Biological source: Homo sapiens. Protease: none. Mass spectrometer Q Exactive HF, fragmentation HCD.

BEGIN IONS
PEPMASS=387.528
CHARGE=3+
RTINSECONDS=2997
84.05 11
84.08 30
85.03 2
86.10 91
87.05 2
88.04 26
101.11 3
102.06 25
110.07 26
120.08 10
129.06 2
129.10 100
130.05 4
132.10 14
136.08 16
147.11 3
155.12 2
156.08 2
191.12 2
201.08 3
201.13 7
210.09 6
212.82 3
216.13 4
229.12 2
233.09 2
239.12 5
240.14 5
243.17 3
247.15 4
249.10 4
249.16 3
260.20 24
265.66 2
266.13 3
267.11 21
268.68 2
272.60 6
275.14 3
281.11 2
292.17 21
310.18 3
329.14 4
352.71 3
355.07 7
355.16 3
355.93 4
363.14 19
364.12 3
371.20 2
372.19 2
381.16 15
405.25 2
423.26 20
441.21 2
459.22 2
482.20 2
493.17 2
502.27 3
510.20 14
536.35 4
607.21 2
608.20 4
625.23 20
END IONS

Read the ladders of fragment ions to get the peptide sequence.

Precursor neutral mass is 1159.562 Da (m/z 387.528, charge state 3+).

y ladder, read from the C-terminal end, beginning with water plus a proton (19.018):
y1 132.10: +113.08 = L/I
y2 260.20: +128.10 = K
y3 423.26: +163.06 = Y
y4 536.35: +113.09 = L/I
Gap from the last y ion to MH+: 624.22 = a gap of unknown composition

b series (read from the N-terminus; start 1.007, a proton):
b2 267.11: +266.10 = tentatively E + H, order unknown
b3 381.16: +114.05 = N
b4 510.20: +129.04 = E
b5 625.23: +115.03 = D

From these steps alone: <gap 266.10>NEDLYKL. Read L as L or I.

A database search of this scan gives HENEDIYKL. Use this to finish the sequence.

266.10: HE, 266.102 by calculation
Its calculated mass is 1159.551 Da, and the precursor gives 1159.562.

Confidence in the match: 0.99
Fragment annotation: imm(E-H2O) at 84.05 | imm(K-NH3) at 84.08 | imm(L/I) at 86.10 | imm(D) at 88.04 | imm(K) at 101.11 | imm(E) at 102.06 | imm(H) at 110.07 | y1 at 132.10 | imm(Y) at 136.08 | int. DI-CO at 201.13 | int. DI at 229.12 | a2 at 239.12 | y2-NH3 at 243.17 | b2-H2O at 249.10 | y2 at 260.20 | b2 at 267.11 | y4^2+ at 268.68 | int. YK at 292.17 | b3-H2O at 363.14 | b3-NH3 at 364.12 | b3 at 381.16 | y3-H2O at 405.25 | y3 at 423.26 | a4 at 482.20 | b4-NH3 at 493.17 | b4 at 510.20 | y4 at 536.35 | b5-H2O at 607.21 | b5-NH3 at 608.20 | b5 at 625.23